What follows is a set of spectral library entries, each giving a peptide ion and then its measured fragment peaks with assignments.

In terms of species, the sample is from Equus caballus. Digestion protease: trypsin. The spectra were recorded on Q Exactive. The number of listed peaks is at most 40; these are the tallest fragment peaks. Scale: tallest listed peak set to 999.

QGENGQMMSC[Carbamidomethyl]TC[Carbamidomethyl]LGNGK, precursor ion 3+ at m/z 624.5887
130.087 471 y1-NH3
133.043 504 C(cam) immonium
136.076 264
147.113 674 y1
159.092 766
169.061 183 b2-NH3
175.119 171
186.087 241 b2
200.139 320
201.123 181
204.134 440 y2
218.150 363
246.127 243
248.070 176 internal-SC[Carbamidomethyl]
283.104 277
301.151 206 y3-NH3
318.177 307 y3
326.207 400
340.161 238
358.172 238 y4-NH3
375.199 999 y4
394.135 177
405.232 199
406.194 173
412.146 159 b4-NH3
451.156 228
468.183 200 b5-H2O
469.166 400 b5-NH3
488.282 354 y5
503.221 197
579.216 164
580.201 288
596.244 306 b6-H2O
614.255 304 b6
648.314 297 y6
727.280 191 b7-H2O
728.268 230 b7-NH3
745.291 249 b7
749.360 354 y7
996.423 418 y9
Posterior probability: 99%